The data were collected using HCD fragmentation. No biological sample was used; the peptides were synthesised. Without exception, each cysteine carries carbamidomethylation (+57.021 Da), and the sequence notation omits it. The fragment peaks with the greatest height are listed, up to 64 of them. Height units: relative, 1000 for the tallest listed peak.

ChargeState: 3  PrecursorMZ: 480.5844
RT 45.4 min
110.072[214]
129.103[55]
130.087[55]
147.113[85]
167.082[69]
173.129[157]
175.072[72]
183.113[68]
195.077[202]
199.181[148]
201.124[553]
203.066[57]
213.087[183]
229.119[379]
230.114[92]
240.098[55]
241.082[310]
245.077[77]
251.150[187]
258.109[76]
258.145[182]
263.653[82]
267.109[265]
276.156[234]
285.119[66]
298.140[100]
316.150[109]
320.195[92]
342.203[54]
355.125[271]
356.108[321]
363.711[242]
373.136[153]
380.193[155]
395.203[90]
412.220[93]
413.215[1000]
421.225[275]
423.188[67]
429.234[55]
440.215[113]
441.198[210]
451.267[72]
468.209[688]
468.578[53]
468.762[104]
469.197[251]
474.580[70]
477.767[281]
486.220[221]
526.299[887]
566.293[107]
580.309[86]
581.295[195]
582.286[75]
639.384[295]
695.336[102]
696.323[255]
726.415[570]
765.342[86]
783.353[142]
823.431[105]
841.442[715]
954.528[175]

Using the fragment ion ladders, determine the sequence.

The precursor ion (m/z 480.5844, charge 3+) has a neutral mass of 1438.731 Da.

y ions: C-terminus first, starting mass water plus a proton (19.018):
y1 147.113: +128.095 = K
y2 276.156: +129.043 = E
y3 413.215: +137.059 = H
y4 526.299: +113.084 = L/I
y5 639.384: +113.085 = L/I
y6 726.415: +87.031 = S
y7 841.442: +115.027 = D
y8 954.528: +113.086 = L/I
Remainder from the last y ion to MH+: 485.21 = a gap, left open

b ladder, starting at 1.007 for a proton, read from the N-terminus:
b2 258.109: +257.102 = perhaps A + W, or C(+57.02) + P, or E + Q (order unknown)
b3 373.136: +115.027 = D
b4 486.220: +113.084 = L/I

Together the steps give [257.102]DLLDSLLHEK, with each open stretch written as its mass. L is written for L/I.

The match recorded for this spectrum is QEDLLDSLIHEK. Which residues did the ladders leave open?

QE weighs 257.101, for the gap of 257.102.
Peptide mass: 1438.730 Da (calculated).

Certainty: 99%
Matched peaks: 110.072 (imm H), 129.103 (y1-H2O), 130.087 (y1-NH3), 147.113 (y1), 173.129 (int. SL-CO), 175.072 (int. DS-CO), 183.113 (int. SL-H2O), 201.124 (int. SL), 203.066 (int. DS), 229.119 (int. DL), 230.114 (a2), 240.098 (b2-H2O), 241.082 (b2-NH3), 245.077 (int. ED), 251.150 (int. IH), 258.109 (b2), 258.145 (y2-H2O), 263.653 (y4^2), 267.109 (int. HE), 276.156 (y2), 298.140 (int. LDS-H2O), 316.150 (int. LDS), 320.195 (y5^2), 342.203 (int. DLL), 355.125 (b3-H2O), 356.108 (b3-NH3), 363.711 (y6^2), 373.136 (b3), 380.193 (int. IHE), 395.203 (y3-H2O), 412.220 (y7-H2O^2), 413.215 (y3), 421.225 (y7^2), 429.234 (int. LLDS), 451.267 (int. SLIH), 468.209 (b4-H2O), 468.762 (y8-H2O^2), 469.197 (b4-NH3), 474.580 (precursor-H2O^3), 477.767 (y8^2), 486.220 (b4), 526.299 (y4), 581.295 (b5-H2O), 639.384 (y5), 696.323 (b6-H2O), 726.415 (y6), 783.353 (b7-H2O), 823.431 (y7-H2O), 841.442 (y7), 954.528 (y8)